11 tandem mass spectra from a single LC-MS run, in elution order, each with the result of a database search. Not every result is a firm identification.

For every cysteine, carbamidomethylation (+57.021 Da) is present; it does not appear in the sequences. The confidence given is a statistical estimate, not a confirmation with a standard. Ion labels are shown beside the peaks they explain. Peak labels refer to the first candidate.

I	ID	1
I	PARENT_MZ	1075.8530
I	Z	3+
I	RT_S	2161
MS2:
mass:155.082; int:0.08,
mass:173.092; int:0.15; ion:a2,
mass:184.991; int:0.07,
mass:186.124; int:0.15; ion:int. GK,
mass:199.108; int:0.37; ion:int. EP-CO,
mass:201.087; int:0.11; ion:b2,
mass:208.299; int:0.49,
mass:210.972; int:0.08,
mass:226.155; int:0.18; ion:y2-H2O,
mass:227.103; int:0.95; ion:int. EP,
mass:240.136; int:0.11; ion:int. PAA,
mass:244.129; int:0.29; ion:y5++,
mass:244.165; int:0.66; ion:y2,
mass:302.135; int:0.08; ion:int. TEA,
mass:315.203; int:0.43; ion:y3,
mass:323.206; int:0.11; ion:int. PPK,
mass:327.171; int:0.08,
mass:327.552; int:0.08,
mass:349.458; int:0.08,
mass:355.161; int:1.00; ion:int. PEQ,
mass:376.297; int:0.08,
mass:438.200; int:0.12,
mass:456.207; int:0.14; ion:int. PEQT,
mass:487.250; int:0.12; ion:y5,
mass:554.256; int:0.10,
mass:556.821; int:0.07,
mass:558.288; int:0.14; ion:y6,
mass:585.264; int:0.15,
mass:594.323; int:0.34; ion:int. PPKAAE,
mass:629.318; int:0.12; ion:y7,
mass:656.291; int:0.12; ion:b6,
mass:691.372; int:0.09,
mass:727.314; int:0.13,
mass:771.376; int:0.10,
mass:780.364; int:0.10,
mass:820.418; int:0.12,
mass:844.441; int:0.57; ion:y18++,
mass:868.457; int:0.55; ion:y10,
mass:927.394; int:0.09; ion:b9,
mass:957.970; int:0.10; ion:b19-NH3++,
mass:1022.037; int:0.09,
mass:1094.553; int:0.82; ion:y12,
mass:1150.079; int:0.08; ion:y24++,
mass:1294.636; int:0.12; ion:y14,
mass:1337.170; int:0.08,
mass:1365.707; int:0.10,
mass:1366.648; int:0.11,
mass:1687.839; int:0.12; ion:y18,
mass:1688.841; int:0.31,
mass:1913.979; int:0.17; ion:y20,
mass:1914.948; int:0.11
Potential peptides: {"AEPEQTEAAAEGKPEPPKAAEPEPAAAAGDAPK": "90%"}
Modified residues: none | Cleavages seen: 13 of 32 | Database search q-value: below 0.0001 | Protein match: Brain abundant membrane attached signal protein 1 (BASP1, A0ABI7YMM6) | Protein's organism: Felis catus

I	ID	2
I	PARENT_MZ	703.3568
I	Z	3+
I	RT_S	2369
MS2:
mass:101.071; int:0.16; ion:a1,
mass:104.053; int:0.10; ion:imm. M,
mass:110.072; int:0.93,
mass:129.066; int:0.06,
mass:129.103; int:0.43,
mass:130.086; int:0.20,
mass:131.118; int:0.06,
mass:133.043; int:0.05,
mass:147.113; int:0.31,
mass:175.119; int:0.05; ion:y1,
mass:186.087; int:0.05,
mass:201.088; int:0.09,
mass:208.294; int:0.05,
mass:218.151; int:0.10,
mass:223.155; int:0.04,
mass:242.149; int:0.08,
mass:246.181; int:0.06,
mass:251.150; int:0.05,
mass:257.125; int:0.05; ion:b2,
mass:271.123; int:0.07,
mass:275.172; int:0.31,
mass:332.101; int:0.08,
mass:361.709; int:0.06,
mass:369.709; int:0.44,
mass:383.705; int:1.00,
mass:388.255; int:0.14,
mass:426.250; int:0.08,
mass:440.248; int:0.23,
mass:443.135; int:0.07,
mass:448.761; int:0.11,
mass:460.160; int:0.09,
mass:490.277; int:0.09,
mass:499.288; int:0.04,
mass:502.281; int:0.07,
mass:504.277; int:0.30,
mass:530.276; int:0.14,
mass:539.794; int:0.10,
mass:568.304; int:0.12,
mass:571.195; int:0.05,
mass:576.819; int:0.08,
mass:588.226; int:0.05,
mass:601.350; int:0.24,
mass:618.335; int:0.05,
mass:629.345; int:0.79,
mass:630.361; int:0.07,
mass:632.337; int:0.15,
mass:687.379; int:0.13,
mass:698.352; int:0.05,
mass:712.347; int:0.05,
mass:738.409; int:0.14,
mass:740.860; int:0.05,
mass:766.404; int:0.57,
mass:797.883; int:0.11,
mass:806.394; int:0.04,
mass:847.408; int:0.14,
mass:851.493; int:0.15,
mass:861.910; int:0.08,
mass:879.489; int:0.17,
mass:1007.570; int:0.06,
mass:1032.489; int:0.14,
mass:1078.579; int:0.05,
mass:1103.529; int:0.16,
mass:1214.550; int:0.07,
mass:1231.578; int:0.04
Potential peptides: {"QQQAGRSAMGELYEREVR": "60%", "anything else": "40%"}

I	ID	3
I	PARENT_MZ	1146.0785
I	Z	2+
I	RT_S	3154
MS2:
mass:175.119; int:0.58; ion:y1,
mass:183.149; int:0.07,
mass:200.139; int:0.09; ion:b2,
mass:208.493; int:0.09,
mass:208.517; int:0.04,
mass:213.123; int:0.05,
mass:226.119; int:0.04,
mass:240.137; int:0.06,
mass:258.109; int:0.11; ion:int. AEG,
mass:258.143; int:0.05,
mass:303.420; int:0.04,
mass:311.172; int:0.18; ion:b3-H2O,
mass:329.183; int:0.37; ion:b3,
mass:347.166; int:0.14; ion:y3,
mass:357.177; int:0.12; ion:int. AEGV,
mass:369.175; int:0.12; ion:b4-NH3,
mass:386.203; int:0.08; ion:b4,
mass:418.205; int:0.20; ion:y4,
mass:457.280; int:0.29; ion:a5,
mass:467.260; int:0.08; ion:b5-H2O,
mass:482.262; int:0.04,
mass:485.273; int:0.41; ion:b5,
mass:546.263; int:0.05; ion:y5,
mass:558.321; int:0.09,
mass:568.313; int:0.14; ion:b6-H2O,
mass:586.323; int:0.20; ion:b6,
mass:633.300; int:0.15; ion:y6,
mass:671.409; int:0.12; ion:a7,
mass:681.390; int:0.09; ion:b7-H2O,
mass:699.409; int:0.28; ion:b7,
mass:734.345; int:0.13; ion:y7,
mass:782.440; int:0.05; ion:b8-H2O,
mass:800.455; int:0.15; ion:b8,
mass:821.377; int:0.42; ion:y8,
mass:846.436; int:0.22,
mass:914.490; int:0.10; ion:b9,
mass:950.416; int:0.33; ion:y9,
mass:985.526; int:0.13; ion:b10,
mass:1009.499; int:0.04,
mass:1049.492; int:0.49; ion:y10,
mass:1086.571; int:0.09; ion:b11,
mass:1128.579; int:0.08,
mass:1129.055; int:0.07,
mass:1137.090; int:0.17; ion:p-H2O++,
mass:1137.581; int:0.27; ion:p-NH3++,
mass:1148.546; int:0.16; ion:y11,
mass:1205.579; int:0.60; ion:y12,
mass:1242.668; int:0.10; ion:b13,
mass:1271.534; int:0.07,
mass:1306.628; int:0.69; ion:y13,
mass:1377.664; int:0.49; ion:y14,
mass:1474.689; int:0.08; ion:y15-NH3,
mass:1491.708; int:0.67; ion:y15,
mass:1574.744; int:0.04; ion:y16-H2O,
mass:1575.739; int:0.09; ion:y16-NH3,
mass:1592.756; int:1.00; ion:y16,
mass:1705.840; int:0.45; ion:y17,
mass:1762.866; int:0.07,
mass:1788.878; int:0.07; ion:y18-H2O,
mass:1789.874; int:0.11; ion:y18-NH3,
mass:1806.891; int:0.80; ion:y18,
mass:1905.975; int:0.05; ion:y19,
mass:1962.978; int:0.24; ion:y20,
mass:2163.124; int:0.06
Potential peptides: {"KAEGVTLTNATGVVESTSQAGDR": "99%"}
Modified residues: none | Cleavages seen: 20 of 22 | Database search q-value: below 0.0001 | Protein match: F-BAR domain-containing protein (PACSIN1, A0ABI8A0G8) | Protein's organism: Felis catus

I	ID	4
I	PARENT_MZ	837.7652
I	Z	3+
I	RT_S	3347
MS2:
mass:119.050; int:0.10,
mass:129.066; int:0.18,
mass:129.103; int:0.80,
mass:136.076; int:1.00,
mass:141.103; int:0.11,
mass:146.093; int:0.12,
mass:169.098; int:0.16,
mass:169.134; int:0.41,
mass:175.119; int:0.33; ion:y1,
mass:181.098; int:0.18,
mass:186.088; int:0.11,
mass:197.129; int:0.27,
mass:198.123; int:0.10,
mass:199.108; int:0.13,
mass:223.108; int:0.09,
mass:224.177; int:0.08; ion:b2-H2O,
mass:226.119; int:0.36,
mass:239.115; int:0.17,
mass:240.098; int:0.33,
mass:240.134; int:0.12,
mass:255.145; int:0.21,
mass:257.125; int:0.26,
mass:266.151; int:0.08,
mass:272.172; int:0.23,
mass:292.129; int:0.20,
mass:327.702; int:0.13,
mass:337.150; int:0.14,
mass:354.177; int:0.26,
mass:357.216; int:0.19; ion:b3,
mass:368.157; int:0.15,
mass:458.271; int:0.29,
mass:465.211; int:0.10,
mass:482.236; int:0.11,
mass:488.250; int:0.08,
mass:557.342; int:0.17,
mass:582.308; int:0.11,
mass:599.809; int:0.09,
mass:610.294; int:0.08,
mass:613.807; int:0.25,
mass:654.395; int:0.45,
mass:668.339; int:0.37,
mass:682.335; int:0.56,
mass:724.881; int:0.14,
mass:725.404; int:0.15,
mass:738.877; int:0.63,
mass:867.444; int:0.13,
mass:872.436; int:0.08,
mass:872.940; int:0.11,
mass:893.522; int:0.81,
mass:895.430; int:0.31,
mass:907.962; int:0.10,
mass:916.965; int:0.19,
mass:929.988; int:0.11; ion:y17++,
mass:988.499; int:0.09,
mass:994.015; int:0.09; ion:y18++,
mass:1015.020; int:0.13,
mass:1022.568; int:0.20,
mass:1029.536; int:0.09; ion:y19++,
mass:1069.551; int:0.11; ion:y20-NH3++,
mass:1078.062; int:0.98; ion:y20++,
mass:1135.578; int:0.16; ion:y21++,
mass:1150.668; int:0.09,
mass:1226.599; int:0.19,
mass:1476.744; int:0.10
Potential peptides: {"KLDPAQSASRENLLEEQGSIAVR": "90%"}
Modified residues: none | Cleavages seen: 6 of 22 | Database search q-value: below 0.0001 | Protein match: Spectrin alpha, non-erythrocytic 1 (SPTAN1, A0ABI8AFI9) | Protein's organism: Felis catus

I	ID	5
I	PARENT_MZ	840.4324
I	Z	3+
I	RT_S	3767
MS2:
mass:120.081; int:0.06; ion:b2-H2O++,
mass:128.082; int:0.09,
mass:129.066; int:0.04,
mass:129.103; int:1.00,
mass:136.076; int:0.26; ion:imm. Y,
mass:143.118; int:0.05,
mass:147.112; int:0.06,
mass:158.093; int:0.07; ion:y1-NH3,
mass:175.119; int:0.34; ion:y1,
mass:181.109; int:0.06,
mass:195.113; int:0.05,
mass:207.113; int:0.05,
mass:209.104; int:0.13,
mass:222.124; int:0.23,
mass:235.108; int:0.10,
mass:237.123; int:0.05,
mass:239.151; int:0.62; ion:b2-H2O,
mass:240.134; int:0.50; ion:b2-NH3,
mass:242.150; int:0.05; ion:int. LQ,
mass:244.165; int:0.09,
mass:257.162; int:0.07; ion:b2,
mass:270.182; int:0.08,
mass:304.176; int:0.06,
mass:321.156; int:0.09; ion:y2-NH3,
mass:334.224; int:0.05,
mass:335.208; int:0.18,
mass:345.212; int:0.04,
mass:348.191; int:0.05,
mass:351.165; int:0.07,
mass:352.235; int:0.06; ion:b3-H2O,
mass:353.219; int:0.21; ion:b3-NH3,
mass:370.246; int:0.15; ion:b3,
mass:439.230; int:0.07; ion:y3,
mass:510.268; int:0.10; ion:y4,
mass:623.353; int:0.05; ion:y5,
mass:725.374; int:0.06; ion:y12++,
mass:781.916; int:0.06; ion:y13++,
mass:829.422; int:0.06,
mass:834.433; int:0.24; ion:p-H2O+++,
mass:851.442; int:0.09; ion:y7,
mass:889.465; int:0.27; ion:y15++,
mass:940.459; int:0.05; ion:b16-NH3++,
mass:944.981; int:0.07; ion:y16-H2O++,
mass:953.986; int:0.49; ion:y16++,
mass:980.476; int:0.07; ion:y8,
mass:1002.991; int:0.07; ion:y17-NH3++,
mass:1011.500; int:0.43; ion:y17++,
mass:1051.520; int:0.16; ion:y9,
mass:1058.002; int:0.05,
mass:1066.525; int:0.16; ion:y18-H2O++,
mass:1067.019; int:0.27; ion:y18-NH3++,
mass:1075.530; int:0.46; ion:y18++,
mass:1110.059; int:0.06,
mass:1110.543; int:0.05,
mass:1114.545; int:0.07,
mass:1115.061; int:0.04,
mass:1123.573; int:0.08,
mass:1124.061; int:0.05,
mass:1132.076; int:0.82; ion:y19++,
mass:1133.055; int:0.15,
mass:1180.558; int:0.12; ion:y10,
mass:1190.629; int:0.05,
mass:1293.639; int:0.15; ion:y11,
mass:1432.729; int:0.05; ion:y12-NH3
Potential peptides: {"QKLQDETNLRLEAENNLATYR": "99%"}
Modified residues: none | Cleavages seen: 16 of 20 | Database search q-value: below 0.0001 | Protein match: Glial fibrillary acidic protein (GFAP, A0ABI7WV05) | Protein's organism: Felis catus

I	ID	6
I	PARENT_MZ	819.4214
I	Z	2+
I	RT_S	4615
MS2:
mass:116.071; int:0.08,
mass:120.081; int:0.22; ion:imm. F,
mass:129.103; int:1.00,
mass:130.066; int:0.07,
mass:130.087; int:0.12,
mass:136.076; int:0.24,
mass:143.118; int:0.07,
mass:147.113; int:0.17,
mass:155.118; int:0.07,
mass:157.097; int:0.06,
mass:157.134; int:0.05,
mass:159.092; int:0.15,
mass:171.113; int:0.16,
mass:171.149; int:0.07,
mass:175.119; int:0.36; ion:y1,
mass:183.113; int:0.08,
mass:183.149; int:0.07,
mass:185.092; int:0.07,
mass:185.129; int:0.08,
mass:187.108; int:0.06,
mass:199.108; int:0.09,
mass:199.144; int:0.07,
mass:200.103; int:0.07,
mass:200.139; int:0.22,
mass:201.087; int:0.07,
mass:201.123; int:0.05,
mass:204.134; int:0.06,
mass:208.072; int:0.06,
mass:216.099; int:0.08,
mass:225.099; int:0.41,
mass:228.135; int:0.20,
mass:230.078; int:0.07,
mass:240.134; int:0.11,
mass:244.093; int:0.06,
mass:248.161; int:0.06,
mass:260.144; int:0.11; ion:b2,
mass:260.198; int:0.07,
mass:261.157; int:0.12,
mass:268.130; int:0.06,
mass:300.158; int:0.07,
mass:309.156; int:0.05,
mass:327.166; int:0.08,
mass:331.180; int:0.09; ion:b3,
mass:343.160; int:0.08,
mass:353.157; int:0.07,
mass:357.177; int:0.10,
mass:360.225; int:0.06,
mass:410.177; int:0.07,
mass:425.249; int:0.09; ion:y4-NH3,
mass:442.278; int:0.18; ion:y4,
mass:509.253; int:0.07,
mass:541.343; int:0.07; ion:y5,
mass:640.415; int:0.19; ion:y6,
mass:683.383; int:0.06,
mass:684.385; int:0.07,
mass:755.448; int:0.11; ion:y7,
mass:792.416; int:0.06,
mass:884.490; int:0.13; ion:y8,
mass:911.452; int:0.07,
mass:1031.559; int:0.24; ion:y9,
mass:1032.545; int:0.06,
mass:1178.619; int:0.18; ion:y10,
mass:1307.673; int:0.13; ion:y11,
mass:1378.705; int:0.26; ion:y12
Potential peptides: {"MKAEFFEDVVPAVR": "99%"}
Modified residues: none | Cleavages seen: 10 of 13 | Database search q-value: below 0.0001 | Protein match: Enolase-phosphatase E1 (OTUD1, A0ABI7Z127) | Protein's organism: Felis catus

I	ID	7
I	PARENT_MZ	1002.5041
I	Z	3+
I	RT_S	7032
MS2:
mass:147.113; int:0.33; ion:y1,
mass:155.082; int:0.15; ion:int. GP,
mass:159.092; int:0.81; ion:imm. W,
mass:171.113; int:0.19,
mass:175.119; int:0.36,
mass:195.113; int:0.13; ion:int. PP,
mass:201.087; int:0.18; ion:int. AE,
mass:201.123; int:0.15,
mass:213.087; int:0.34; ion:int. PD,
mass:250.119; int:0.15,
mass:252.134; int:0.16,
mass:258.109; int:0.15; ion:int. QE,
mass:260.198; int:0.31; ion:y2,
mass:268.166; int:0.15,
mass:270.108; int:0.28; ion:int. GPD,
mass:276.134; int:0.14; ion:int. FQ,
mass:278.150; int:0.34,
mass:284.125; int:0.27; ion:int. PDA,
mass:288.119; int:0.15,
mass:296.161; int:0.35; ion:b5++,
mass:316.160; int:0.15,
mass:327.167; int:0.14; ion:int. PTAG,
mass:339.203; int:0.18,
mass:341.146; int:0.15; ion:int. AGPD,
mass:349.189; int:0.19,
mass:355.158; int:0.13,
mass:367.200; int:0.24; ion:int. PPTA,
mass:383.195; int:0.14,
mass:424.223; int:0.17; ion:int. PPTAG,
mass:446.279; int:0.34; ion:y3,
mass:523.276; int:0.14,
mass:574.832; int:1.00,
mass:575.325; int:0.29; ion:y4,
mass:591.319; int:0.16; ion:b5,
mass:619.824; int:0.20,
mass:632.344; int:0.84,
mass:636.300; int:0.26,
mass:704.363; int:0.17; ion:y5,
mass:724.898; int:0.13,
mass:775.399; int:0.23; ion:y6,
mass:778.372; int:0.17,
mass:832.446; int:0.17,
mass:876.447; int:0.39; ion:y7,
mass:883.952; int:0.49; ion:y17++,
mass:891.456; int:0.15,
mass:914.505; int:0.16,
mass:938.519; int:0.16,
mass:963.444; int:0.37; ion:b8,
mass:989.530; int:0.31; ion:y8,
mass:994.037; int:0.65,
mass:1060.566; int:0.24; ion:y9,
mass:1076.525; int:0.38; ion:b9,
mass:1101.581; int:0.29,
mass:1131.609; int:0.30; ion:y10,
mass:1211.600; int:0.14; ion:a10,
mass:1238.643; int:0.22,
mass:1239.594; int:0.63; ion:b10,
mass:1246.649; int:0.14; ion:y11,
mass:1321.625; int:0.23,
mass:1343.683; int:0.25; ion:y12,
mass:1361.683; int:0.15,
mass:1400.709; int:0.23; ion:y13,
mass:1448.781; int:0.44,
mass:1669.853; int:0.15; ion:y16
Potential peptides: {"KSDLFQEDLYPPTAGPDAALTAEEWLK": "99%"}
Modified residues: none | Cleavages seen: 18 of 26 | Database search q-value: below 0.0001 | Protein match: Coronin (CORO1A, A0ABI7ZW73) | Protein's organism: Felis catus

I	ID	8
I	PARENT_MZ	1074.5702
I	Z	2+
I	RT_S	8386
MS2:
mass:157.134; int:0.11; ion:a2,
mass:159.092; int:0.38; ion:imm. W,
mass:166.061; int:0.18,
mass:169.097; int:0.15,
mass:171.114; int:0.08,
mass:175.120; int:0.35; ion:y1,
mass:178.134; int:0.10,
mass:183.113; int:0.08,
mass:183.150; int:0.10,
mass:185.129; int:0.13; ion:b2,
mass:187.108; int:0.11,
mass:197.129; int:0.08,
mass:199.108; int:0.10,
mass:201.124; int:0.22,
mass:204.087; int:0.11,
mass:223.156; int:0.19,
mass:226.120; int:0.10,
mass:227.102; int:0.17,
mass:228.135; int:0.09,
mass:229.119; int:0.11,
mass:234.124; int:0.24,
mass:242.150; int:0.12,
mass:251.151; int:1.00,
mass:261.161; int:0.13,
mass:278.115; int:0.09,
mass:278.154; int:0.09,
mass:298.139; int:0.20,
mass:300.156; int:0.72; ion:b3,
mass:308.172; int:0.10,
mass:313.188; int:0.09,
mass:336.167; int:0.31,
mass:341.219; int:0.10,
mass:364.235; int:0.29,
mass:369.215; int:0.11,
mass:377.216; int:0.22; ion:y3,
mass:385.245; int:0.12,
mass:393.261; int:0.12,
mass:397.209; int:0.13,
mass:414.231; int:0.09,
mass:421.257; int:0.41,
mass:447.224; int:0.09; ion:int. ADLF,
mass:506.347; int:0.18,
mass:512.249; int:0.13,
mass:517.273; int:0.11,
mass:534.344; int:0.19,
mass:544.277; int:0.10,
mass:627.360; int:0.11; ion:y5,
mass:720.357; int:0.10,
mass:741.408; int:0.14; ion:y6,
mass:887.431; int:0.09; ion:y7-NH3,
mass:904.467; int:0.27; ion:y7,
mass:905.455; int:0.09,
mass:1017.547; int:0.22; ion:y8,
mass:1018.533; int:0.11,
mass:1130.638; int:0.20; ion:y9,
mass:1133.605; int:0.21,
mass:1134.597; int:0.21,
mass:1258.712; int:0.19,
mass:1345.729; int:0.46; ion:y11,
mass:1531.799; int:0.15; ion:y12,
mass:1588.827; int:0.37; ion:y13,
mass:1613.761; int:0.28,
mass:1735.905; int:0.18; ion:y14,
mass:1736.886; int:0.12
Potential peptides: {"LADLFGWSQLIYNHITTR": "99%"}
Modified residues: none | Cleavages seen: 13 of 17 | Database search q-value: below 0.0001 | Protein match: Class II aldolase/adducin N-terminal domain-containing protein (ADD1, A0ABI7ZVS1) | Protein's organism: Felis catus

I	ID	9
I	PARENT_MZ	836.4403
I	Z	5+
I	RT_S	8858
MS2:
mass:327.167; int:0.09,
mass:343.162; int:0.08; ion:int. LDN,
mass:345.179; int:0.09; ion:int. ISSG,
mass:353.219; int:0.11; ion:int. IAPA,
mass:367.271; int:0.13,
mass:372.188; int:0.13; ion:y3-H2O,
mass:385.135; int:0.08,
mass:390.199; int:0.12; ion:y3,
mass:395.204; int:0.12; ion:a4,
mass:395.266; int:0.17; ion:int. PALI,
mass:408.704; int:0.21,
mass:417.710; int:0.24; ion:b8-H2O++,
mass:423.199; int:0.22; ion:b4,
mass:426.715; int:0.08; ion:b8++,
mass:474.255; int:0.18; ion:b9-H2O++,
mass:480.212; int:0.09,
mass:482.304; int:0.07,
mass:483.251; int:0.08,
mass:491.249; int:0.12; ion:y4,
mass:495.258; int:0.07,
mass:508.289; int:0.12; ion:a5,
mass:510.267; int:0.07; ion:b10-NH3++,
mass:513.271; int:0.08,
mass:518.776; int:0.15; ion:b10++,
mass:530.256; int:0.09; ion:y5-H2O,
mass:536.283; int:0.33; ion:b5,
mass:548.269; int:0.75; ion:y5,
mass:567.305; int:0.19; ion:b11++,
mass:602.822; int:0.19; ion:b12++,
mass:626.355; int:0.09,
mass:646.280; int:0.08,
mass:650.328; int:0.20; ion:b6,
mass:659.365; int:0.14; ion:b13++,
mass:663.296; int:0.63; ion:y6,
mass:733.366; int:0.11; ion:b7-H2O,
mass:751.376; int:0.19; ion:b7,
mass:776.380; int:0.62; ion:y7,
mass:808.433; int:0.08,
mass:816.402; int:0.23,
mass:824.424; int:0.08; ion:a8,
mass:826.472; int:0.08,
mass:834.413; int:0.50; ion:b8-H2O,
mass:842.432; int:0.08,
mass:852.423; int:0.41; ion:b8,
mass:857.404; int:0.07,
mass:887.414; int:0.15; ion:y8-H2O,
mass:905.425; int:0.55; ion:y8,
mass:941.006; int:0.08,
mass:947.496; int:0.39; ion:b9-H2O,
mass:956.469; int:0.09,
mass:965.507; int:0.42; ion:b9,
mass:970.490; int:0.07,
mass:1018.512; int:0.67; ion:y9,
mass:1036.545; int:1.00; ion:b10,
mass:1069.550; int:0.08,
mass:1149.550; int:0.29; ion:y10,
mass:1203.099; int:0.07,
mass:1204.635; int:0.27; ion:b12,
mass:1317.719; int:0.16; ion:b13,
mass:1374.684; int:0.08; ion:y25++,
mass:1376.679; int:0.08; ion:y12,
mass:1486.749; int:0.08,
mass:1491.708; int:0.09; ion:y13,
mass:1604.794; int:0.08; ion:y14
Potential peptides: {"AVDHINTTIAPALISSGLSVVEQEKLDNLMLELDGTENK": "99%"}
Modified residues: none | Cleavages seen: 22 of 38 | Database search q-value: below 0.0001 | Protein match: phosphopyruvate hydratase (ENO2, A0ABI7YLD6) | Protein's organism: Felis catus

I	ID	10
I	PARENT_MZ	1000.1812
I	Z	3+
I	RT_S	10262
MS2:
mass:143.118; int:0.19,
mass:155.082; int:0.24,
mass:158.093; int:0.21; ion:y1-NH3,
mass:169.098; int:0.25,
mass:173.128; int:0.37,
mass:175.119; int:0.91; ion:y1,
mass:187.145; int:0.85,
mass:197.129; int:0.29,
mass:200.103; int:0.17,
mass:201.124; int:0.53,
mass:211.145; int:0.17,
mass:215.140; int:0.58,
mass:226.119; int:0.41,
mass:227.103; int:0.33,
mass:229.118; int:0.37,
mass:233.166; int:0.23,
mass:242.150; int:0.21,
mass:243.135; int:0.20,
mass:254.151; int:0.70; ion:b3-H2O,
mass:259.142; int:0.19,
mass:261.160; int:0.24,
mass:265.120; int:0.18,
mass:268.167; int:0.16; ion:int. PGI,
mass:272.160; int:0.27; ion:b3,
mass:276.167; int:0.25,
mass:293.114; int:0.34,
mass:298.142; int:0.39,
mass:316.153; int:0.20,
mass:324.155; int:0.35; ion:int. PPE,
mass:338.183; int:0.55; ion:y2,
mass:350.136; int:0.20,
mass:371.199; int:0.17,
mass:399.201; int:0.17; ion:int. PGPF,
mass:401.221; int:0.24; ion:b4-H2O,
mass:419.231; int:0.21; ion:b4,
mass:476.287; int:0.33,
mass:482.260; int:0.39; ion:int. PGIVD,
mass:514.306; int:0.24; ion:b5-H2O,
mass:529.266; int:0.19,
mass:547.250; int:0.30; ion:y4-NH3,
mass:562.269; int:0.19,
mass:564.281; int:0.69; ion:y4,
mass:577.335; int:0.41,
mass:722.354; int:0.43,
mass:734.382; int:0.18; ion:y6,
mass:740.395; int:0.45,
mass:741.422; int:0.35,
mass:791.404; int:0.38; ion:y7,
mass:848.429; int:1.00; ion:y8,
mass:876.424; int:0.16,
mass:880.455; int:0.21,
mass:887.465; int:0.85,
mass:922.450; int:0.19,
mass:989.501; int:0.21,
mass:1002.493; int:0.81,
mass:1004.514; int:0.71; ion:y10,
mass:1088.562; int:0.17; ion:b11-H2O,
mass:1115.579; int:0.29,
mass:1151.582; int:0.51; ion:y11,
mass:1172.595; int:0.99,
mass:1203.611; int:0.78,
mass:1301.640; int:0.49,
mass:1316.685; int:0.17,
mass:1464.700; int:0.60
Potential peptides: {"GTLFLPPEPGPFPGIVDIFGVGGGLPEYR": "90%"}
Modified residues: none | Cleavages seen: 10 of 28 | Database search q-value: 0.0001 | Protein match: Acyl-CoA thioesterase 2 (LOC101092274, A0ABI8A1C5) | Protein's organism: Felis catus
Probably mixed in: TLSSSTQASIEIDSLYEGIDFYTSITR (3+, m/z 999.82): b2 at 215.14, y2 at 276.17, y6 at 740.40, y7 at 887.47, y8 at 1002.49, y9 at 1115.58, y10 at 1172.60, y11 at 1301.64, y12 at 1464.70

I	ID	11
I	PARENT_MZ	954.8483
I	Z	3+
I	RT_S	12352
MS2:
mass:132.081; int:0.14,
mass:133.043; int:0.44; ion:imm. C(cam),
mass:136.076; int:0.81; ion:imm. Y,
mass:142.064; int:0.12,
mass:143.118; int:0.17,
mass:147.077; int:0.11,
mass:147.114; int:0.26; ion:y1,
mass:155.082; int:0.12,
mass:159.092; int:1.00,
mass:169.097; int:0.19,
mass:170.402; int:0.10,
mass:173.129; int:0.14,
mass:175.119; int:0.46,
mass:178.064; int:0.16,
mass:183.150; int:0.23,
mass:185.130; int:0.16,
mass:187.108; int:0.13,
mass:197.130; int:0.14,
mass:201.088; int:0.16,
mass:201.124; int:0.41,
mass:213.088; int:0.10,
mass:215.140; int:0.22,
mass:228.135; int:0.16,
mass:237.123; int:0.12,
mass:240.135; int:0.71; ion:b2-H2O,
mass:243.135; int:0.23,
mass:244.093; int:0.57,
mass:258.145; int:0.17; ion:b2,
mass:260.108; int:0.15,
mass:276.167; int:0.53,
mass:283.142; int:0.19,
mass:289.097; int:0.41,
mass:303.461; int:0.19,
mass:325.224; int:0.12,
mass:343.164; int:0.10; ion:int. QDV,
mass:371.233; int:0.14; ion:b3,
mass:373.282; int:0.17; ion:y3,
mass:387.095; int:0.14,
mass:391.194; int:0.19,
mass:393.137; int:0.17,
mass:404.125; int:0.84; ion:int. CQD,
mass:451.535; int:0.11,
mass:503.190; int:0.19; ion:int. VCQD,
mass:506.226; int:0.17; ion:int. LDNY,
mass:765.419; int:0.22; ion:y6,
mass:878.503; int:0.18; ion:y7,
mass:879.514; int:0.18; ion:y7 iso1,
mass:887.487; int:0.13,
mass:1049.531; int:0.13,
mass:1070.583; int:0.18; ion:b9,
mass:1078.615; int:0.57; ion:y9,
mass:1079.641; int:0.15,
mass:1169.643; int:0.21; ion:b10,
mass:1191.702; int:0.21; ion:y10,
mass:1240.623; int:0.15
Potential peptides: {"EKIEKELEAVCQDVLSLLDNYLIK": "90%"}
Modified residues: only the fixed ones | Cleavages seen: 10 of 23 | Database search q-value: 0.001 | Protein match: 14-3-3 domain-containing protein (YWHAG, A0ABI7WEA2) | Protein's organism: Felis catus

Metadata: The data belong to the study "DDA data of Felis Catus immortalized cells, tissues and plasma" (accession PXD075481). Sampled organism(s): Felis catus. Recorded for this sample: material: brain tissue; health: healthy. Protease used: trypsin. Which instrument and fragmentation? Q Exactive HF and HCD.